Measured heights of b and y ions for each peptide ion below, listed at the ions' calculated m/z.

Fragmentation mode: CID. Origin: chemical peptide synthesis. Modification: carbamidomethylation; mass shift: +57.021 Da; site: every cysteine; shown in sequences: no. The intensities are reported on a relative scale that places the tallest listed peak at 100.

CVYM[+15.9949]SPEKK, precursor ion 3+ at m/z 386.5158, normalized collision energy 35
138.108 5 y2++
147.113 4 y1+
251.155 2 y4++
260.106 6 b2+
275.208 10 y2+
294.671 2 y5++
368.189 18 y6++
423.170 2 b3+
449.721 100 y7++
499.255 10 y8++
501.303 6 y4+
506.217 12 b8++
570.205 9 b4+
588.335 4 y5+
657.237 1 b5+
883.332 1 b7+

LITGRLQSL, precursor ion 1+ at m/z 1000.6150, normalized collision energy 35
541.346 19 b5+
616.378 2 y5+
654.430 5 b6+
673.399 4 y6+
774.447 5 y7+
782.488 9 b7+
869.520 13 b8+
887.531 100 y8+

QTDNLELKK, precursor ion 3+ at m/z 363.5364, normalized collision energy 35
147.113 12 y1+
194.650 21 y3++
259.171 21 y4++
275.208 4 y2+
315.713 71 y5++
345.140 33 b3+
372.734 38 y6++
388.292 42 y3+
430.248 46 y7++
459.183 21 b4+
471.748 33 b8++
480.772 100 y8++
517.334 46 y4+

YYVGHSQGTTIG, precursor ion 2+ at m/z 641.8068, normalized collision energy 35
189.123 2 y2+
290.171 4 y3+
327.134 9 b2+
391.219 1 y4+
426.202 5 b3+
446.701 1 b8++
448.240 3 y5+
478.743 5 y10++
483.224 2 b4+
547.749 34 b10++
560.275 4 y11++
576.299 4 y6+
604.291 100 b11++
620.283 9 b5+
663.331 2 y7+
707.315 2 b6+
800.390 2 y8+
835.373 11 b7+
857.411 9 y9+
892.395 3 b8+
956.480 13 y10+
993.442 16 b9+
1094.490 18 b10+

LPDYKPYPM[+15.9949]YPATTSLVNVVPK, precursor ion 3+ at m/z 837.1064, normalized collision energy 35
244.166 10 y2+
326.171 4 b3+
343.234 13 y3+
442.302 2 y4+
478.792 1 y9++
487.753 1 b8++
489.234 7 b4+
529.316 13 y10++
556.345 19 y5+
561.270 16 b9++
564.835 1 y11++
613.361 84 y12++
617.329 20 b5+
642.802 68 b10++
655.414 49 y6+
691.328 7 b11++
694.893 44 y13++
714.382 3 b6+
726.847 33 b12++
768.498 39 y7+
777.371 29 b13++
816.937 66 y15++
827.895 4 b14++
855.530 45 y8+
871.411 7 b15++
877.445 38 b7+
927.953 18 b16++
946.995 34 y17++
956.578 47 y9+
974.498 2 b8+
977.487 16 b17++
1011.042 7 y18++
1034.508 9 b18++
1057.625 51 y10+
1084.043 39 b19++
1092.574 27 y19++
1121.534 26 b9+
1128.662 23 y11+
1133.577 82 b20++
1150.088 41 y20++
1198.614 19 y21++
1225.715 100 y12+
1284.597 65 b10+
1388.778 10 y13+
1452.687 4 b12+
1535.814 2 y14+

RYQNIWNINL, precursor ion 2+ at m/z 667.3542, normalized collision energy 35
246.145 30 y2+
359.229 10 y3+
431.222 2 b6++
448.230 6 b3+
473.272 16 y4+
488.243 12 b7++
544.785 43 b8++
562.273 7 b4+
601.807 64 b9++
659.351 100 y5+
675.357 52 b5+
772.435 2 y6+
861.437 39 b6+
886.478 3 y7+
975.480 29 b7+
1088.564 75 b8+
1202.607 1 b9+

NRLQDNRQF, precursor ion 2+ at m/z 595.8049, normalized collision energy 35
271.151 6 b2+
384.235 1 b3+
449.236 13 b7++
450.246 2 y3+
512.294 5 b4+
513.265 13 b8++
538.783 1 y8++
564.289 100 y4+
627.321 93 b5+
679.316 4 y5+
741.364 2 b6+
807.374 3 y6+
920.458 6 y7+